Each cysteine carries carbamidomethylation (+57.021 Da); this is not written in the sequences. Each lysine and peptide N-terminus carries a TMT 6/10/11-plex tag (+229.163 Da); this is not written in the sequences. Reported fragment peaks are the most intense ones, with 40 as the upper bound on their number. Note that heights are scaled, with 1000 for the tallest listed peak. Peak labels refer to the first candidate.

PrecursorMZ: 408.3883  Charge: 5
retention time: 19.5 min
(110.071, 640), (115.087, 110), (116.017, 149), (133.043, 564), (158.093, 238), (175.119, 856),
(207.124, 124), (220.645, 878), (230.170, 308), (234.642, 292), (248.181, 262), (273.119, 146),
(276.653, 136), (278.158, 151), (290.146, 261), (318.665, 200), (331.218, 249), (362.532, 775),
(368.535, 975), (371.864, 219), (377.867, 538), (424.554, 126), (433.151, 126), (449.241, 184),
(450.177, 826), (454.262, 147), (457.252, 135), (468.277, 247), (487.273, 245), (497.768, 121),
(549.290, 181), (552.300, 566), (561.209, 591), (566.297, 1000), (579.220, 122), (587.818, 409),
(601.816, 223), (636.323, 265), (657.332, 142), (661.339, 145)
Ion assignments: y(1) +R 175.119, y(2) +D 290.146, y(3) +C 450.177, y(4) +E 579.220, b(1) +T 331.218, b(2) +H 468.277, b(2)++ 234.642, b(3)++ +S 278.158, b(6)++ +GER 449.241, b(7)++ +P 497.768, b(8)++ +H 566.297, b(8)+++ 377.867, b(9)++ +A 601.816, y(1)-NH3 158.093, y(2)-NH3 273.119, y(3)-NH3 433.151, y(4)-H2O 561.209, immonium H 110.071, immonium C(cam) 133.043, tag ion 230.170
Assignment: THSGERPHACPECDR 0.99
PTMs: only the fixed ones | Chemical formula: C78[13C]4H129N28[15N]O28S2 | Calculated monoisotopic mass: 2036.9108 Da | Matched intensity: 55% | Bond coverage: 11 of 14 | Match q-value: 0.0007 | Precursor neutral mass: 2036.905 Da | Order taken from the database: G4-R6, C10-P11

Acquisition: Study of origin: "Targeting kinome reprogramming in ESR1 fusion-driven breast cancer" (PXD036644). The study's record names Homo sapiens and Mus musculus. Conditions of this sample: material: patient-derived xenograft tumor; clinical group: ER-positive breast cancer; fraction: 05. The enzyme used for digestion was trypsin. Fragmentation by HCD; spectra measured on LTQ Orbitrap.